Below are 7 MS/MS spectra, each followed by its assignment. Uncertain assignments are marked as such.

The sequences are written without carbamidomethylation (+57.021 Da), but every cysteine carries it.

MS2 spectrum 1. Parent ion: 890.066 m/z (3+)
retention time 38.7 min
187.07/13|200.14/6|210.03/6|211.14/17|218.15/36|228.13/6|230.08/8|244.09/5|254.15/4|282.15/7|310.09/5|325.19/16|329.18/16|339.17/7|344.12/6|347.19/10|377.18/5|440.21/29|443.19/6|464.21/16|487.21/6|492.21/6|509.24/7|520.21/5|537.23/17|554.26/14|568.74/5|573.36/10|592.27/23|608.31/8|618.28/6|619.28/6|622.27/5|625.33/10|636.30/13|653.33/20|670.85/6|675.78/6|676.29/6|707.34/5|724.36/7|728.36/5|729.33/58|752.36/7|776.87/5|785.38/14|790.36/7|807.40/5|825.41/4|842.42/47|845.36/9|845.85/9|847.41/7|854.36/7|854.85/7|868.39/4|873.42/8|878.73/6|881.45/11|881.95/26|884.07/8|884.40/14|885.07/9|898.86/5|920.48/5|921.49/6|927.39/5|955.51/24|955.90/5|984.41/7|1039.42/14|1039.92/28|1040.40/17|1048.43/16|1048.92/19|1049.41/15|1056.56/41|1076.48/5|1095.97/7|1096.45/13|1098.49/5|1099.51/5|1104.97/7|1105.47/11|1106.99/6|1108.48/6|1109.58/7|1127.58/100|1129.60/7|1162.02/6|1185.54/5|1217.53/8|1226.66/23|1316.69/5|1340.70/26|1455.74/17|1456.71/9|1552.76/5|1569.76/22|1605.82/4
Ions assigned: 218.15 is y(2) +AK, 347.19 is y(3) +E, 573.36 is y(5) +LI, 1106.99 is y(18)++, 790.36 is y(20)+++ +GV, 187.07 is b(2) +EG, 487.21 is b(9)++, 568.74 is b(10)++ +Y, 618.28 is b(11)++ +V, 675.78 is b(12)++ +D, 854.36 is b(15)++ +NQD, 1048.43 is b(18)++ +CID, 1104.97 is b(19)++ +L, 200.14 is y(2)-H2O, 329.18 is y(3)-H2O, 1098.49 is y(18)-NH3++, 282.15 is b(3)-H2O, 339.17 is b(4)-H2O, 1217.53 is b(11)-H2O, 845.36 is b(15)-H2O++, 845.85 is b(15)-NH3++, 1039.42 is b(18)-H2O++, 1039.92 is b(18)-NH3++, 1095.97 is b(19)-H2O++, 1096.45 is b(19)-NH3++, 884.07 is p-H2O+++, 884.40 is p-NH3+++, 228.13 is int. GLG, 492.21 is int. YVDN, 676.29 is b(12)++ isotope, 1105.47 is b(19)++ isotope
Best hit: EGLGVNEVHYVDNQDCIDLIEAK with a calcium ion in place of two protons (+37.947 Da); the site is not settled - probable
Taxon: Homo sapiens

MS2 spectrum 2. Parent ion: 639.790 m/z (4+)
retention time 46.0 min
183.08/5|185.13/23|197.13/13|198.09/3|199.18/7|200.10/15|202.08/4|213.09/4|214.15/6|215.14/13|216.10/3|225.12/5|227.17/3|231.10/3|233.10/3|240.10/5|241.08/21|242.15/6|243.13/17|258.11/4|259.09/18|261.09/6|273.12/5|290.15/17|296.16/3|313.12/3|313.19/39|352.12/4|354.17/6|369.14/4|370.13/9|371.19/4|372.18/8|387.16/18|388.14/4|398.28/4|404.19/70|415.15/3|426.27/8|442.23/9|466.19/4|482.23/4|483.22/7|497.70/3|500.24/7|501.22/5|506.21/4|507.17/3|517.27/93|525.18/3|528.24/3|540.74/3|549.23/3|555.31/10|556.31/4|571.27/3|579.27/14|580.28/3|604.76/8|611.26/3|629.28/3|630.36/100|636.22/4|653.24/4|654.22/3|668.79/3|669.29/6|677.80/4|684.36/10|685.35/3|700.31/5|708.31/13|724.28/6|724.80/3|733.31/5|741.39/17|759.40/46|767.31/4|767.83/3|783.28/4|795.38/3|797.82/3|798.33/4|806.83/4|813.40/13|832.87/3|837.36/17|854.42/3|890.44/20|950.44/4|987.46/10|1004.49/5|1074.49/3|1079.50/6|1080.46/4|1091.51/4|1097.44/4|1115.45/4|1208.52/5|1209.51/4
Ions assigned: 290.15 is y(2) +DR, 404.19 is y(3) +N, 517.27 is y(4) +L, 630.36 is y(5) +L, 759.40 is y(6) +E, 890.44 is y(7) +M, 1004.49 is y(8) +N, 1091.51 is y(9) +S, 185.13 is b(2) +IA, 313.19 is b(3) +Q, 426.27 is b(4) +L, 579.27 is b(5) +E[+23.9581], 708.31 is b(6) +E, 837.36 is b(7) +E, 950.44 is b(8) +L, 1208.52 is b(10) +EE, 273.12 is y(2)-NH3, 387.16 is y(3)-NH3, 500.24 is y(4)-NH3, 741.39 is y(6)-H2O, 371.19 is y(6)-H2O++, 987.46 is y(8)-NH3, 1074.49 is y(9)-NH3, 296.16 is b(3)-NH3, 398.28 is a(4), 198.09 is int. QS-H2O, 199.18 is int. LL-CO, 200.10 is int. AQ, 202.08 is int. SN, 214.15 is int. QL-CO, 215.14 is int. EL-CO, 216.10 is int. QS, 225.12 is int. EL-H2O, 227.17 is int. LL, 231.10 is int. EE-CO, 233.10 is int. ME-CO, 240.10 is int. EQ-H2O, 241.08 is int. EE-H2O, 242.15 is int. QL, 243.13 is int. EL, 258.11 is int. EQ, 259.09 is int. EE, 261.09 is int. ME, 354.17 is int. EEL-H2O, 372.18 is int. EEL, 466.19 is int. AQLE[+23.9581], 525.18 is int. LE[+23.9581]EE
Best hit: IAQLEEELEEEQSNMELLNDR and an aluminium ion in place of three protons (+23.958 Da), position not fixed by the fragments - probable
Taxon: Homo sapiens

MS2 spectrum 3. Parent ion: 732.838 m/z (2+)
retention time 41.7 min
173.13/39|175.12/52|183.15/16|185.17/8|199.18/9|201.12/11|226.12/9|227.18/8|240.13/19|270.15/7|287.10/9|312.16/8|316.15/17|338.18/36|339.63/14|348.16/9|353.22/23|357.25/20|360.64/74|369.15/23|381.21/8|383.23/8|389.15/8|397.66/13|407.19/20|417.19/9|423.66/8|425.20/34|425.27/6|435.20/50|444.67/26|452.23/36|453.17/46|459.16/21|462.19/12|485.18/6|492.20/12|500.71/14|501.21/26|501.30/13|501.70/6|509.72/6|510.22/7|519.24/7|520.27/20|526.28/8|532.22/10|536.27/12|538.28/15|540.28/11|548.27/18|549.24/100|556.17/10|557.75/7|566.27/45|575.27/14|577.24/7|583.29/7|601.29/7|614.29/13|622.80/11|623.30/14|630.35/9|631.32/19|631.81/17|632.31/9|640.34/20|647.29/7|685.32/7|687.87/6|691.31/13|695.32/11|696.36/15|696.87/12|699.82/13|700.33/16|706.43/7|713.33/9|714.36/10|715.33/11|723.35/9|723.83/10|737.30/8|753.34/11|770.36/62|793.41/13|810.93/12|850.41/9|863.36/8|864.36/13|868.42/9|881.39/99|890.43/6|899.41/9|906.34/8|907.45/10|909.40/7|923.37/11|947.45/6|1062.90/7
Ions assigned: nothing assigned
Best hit: unknown

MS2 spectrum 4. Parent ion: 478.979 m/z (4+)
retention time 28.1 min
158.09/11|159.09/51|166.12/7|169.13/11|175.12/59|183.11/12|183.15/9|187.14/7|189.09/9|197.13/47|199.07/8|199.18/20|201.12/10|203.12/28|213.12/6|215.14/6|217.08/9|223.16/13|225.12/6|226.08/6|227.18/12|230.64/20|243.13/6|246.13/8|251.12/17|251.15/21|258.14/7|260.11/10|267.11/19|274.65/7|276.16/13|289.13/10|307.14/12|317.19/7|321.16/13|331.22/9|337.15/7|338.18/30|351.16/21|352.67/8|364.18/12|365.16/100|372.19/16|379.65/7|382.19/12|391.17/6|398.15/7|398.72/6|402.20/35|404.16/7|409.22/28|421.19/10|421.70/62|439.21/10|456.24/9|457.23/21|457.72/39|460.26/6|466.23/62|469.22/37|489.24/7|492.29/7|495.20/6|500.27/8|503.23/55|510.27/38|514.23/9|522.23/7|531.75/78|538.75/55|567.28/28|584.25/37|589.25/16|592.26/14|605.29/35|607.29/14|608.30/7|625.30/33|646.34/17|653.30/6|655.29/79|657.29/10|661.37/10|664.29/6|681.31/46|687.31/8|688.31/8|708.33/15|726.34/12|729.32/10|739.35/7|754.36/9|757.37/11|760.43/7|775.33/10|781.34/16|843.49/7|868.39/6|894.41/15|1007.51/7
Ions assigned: 307.14 is y(2) +CK, 421.19 is y(3) +N, 500.27 is b(4), 781.34 is b(6) +E[+23.9581]Q, 391.17 is b(6)++, 894.41 is b(7) +I, 289.13 is y(2)-H2O, 404.16 is y(3)-NH3
Best hit: KLEEEQIILEDQNCK, carrying an aluminium ion in place of three protons (+23.958 Da) at an undetermined site - possible

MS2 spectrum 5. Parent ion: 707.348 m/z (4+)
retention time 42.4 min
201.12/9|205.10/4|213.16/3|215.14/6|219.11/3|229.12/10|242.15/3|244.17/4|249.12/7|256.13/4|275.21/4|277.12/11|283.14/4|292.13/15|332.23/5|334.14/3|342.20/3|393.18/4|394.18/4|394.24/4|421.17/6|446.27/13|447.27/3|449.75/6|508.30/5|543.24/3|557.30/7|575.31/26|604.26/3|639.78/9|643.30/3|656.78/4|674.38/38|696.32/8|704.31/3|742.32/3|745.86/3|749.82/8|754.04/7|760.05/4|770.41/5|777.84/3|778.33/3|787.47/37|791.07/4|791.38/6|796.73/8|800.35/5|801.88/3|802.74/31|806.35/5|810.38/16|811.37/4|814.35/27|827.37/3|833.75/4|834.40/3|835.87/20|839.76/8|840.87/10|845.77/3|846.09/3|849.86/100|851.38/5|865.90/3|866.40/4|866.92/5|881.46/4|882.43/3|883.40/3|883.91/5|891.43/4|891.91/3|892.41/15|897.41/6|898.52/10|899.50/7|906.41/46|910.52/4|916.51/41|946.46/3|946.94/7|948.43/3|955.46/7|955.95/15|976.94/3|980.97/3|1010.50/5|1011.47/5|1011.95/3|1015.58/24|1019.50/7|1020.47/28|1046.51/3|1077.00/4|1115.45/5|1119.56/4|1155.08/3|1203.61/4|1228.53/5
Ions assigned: 275.21 is y(2) +KK, 332.23 is y(3) +G, 446.27 is y(4) +N, 575.31 is y(5) +E, 674.38 is y(6) +V, 787.47 is y(7) +L, 394.24 is y(7)++, 916.51 is y(8) +E, 1015.58 is y(9) +V, 508.30 is y(9)++, 955.46 is y(17)++, 1019.50 is y(18)++ +K, 1119.56 is y(20)++ +SL, 1155.08 is y(21)++ +A, 1203.61 is y(22)++ +P, 802.74 is y(22)+++, 845.77 is y(23)+++ +E, 292.13 is b(3) +SGF, 421.17 is b(4) +E, 1046.51 is b(10), 656.78 is b(12)++ +E[+37.9469]V, 749.82 is b(14)++ +GE, 814.35 is b(15)++ +E, 849.86 is b(16)++ +A, 906.41 is b(17)++ +I, 955.95 is b(18)++ +V, 1020.47 is b(19)++ +E, 1077.00 is b(20)++ +L, 557.30 is y(5)-H2O, 899.50 is y(8)-NH3, 449.75 is y(8)-H2O++, 882.43 is y(16)-NH3++, 946.46 is y(17)-H2O++, 1010.50 is y(18)-H2O++, 897.41 is b(17)-H2O++, 946.94 is b(18)-H2O++, 1011.47 is b(19)-H2O++, 1011.95 is b(19)-NH3++, 393.18 is a(4), 201.12 is int. SL, 205.10 is int. GF, 213.16 is int. IV, 229.12 is int. VE, 249.12 is int. FE-CO, 256.13 is int. PAS, 277.12 is int. FE, 334.14 is int. GFE, 342.20 is int. IVE
Best hit: SGFEPASLKEEVGEEAIVELVENGKK with a calcium ion in place of two protons (+37.947 Da); the site is not settled - probable
Taxon: Homo sapiens

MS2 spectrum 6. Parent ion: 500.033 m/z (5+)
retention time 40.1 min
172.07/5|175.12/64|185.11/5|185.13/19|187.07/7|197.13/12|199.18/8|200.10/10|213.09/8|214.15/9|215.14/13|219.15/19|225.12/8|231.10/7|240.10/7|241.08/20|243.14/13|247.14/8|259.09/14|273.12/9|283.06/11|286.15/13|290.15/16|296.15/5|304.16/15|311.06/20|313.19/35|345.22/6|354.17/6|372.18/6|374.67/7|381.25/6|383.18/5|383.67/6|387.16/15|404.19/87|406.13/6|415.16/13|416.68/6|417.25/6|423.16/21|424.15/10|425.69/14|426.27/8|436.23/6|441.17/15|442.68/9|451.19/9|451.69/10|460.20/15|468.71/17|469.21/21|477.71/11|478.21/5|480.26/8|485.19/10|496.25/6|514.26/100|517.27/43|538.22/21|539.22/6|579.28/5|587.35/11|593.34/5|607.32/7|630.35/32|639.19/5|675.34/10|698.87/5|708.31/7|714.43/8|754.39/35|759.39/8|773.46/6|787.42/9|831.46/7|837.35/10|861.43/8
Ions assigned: 175.12 is y(1) +R, 290.15 is y(2) +D, 404.19 is y(3) +N, 517.27 is y(4) +I, 630.35 is y(5) +L, 759.39 is y(6) +E, 185.13 is b(2) +IA, 313.19 is b(3) +Q, 426.27 is b(4) +L, 579.28 is b(5) +E[+23.9581], 708.31 is b(6) +E, 837.35 is b(7) +E, 273.12 is y(2)-NH3, 387.16 is y(3)-NH3
Best hit: IAQLEEELEEEQGNTELINDR with an aluminium ion in place of three protons (+23.958 Da) (unlocalised) - probable
Taxon: Homo sapiens

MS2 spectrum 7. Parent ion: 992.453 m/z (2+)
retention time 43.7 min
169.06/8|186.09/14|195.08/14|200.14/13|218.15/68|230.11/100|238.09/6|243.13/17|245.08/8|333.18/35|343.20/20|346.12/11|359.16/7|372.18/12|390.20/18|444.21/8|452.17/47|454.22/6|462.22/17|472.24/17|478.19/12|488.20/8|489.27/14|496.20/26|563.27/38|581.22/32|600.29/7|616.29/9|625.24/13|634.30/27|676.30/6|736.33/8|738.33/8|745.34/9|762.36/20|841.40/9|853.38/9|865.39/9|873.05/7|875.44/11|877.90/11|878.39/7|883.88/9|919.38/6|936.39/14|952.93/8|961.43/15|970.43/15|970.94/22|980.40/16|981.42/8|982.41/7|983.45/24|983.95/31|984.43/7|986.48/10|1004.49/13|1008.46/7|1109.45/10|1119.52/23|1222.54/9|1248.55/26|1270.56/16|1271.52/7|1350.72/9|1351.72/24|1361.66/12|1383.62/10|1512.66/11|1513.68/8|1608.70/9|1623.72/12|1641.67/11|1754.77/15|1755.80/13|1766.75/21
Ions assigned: 218.15 is y(2) +AK, 333.18 is y(3) +D, 462.22 is y(4) +E, 563.27 is y(5) +T, 634.30 is y(6) +A, 762.36 is y(7) +Q, 875.44 is y(8) +L, 1004.49 is y(9) +E, 1119.52 is y(10) +D, 1248.55 is y(11) +E, 1361.66 is y(12) +L, 1512.66 is y(13) +E[+21.9819], 1754.77 is y(15) +LE, 877.90 is y(15)++, 230.11 is b(2) +TQ, 343.20 is b(3) +L, 472.24 is b(4) +E, 865.39 is b(7) +E[+21.9819]LE, 980.40 is b(8) +D, 1109.45 is b(9) +E, 1222.54 is b(10) +L, 1766.75 is b(15), 200.14 is y(2)-H2O, 444.21 is y(4)-H2O, 616.29 is y(6)-H2O, 745.34 is y(7)-NH3, 986.48 is y(9)-H2O, 1623.72 is y(14)-H2O, 983.45 is p-H2O++, 983.95 is p-NH3++, 243.13 is int. LE, 245.08 is int. ED, 346.12 is int. TED
Best hit: TQLEELEDELQATEDAK and a sodium ion in place of a proton (+21.982 Da), position not fixed by the fragments - probable

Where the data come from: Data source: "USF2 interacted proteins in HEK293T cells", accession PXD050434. The sample originates from Homo sapiens. The digestion used trypsin. MS2 spectra: HCD, acquired on Orbitrap Exploris 240.